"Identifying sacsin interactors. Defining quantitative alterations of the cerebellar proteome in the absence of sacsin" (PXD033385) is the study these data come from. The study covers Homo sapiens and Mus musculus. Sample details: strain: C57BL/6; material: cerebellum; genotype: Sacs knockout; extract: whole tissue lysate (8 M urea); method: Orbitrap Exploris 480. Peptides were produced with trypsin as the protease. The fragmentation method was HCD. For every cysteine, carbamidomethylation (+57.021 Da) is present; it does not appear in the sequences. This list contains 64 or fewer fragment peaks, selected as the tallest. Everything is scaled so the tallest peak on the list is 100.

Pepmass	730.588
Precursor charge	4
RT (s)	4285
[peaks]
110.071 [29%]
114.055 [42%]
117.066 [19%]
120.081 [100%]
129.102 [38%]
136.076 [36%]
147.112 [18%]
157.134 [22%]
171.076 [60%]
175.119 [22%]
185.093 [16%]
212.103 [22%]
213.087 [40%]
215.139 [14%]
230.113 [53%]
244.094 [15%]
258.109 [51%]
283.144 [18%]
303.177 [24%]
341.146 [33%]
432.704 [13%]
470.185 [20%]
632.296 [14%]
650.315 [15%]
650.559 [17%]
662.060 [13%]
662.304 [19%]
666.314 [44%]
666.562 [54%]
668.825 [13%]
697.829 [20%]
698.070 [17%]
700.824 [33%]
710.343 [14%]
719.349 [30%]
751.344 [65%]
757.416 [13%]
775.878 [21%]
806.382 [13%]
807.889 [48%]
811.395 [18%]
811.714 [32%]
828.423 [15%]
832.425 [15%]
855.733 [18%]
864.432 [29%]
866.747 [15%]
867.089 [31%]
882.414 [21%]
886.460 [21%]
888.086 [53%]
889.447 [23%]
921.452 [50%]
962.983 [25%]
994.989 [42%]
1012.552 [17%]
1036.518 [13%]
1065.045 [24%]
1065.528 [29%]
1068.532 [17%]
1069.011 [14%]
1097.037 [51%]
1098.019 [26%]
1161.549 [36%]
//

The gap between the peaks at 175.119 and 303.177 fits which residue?
The residue mass of glutamine (Q) is 128.059, which matches the gap of 128.058.

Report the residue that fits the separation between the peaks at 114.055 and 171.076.
A gap of 57.021 fits glycine (G), residue mass 57.021.

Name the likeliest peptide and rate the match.
[Acetyl]-AGSPDQEGFFNLLTHVQGDRM[Oxidation]EEQR
Est. probability: 0.99

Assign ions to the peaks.
175.119 y1, 303.177 y2, 432.704 y6++, 632.296 y10++, 700.824 y11++, 751.344 y12++, 807.889 y13++, 864.432 y14++, 921.452 y15++, 994.989 y16++, 1068.532 y17++, 1097.037 y18++, 1161.549 y19++, 855.733 y21+++, 888.086 y22+++, 666.314 y22++++, 114.055 b1, 171.076 b2, 258.109 b3, 470.185 b5, 668.825 y11-CH4SO++, 719.349 y12-CH4SO++, 889.447 y15-CH4SO++, 962.983 y16-CH4SO++, 1036.518 y17-CH4SO++, 1098.019 b20-NH3++, 230.113 a3, 185.093 internal SP, 213.087 internal PD, 215.139 internal LT, 244.094 internal DQ, 341.146 internal PDQ, 110.071 imm(H), 120.081 imm(F), 666.562 y22++++ iso1